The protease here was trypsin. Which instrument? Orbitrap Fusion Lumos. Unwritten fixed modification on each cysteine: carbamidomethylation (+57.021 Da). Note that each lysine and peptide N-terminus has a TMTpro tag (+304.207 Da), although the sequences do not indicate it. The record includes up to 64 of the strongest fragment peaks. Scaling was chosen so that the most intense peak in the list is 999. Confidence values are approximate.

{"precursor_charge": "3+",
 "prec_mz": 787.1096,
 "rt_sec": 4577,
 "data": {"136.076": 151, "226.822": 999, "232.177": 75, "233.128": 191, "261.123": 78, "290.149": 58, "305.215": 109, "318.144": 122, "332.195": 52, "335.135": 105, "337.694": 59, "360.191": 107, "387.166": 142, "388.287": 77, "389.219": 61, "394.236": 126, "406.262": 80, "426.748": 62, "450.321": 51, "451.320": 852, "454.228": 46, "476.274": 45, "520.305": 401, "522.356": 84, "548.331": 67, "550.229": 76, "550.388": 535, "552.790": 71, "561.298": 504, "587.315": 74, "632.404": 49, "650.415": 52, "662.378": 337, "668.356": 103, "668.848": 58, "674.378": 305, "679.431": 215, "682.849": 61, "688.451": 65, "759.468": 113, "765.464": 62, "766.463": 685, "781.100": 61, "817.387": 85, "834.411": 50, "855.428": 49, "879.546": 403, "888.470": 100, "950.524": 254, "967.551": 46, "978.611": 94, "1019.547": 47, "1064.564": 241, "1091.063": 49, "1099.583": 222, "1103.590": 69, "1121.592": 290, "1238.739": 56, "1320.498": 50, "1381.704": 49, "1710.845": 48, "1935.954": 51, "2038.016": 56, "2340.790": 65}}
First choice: TNPGLYNGPYVISEVK [near certain, 99%]
Modifications: only the fixed ones
Chemical formula: C96[13C]14H173N21[15N]4O31
Monoisotopic mass: 2358.3080 Da
Explained intensity: 55%
Source protein: ABC transporter, substrate binding protein (appA, Q6ML31)
Protein positions: 208-223
Protein's organism: Bdellovibrio bacteriovorus
Termini: one end was not made by the enzyme
Residues the ladder does not order: P3-G4, L5-Y6, P9-Y10
Fragment annotation:
- 451.32: y1
- 550.39: y2
- 679.43: y3
- 766.46: y4
- 879.55: y5
- 978.61: y6
- 1238.74: y8
- 406.26: b1
- 520.31: b2
- 674.38: b4
- 950.52: b6
- 1064.56: b7
- 1121.59: b8
- 1381.70: b10
- 1103.59: b8-H2O
- 781.10: p-H2O^3+
- 233.13: internal-PY-CO
- 261.12: internal-PY
- 318.14: internal-GPY
- 335.14: internal-YNG
- 360.19: internal-PYV
- 136.08: immonium Y
- 305.22: intact tag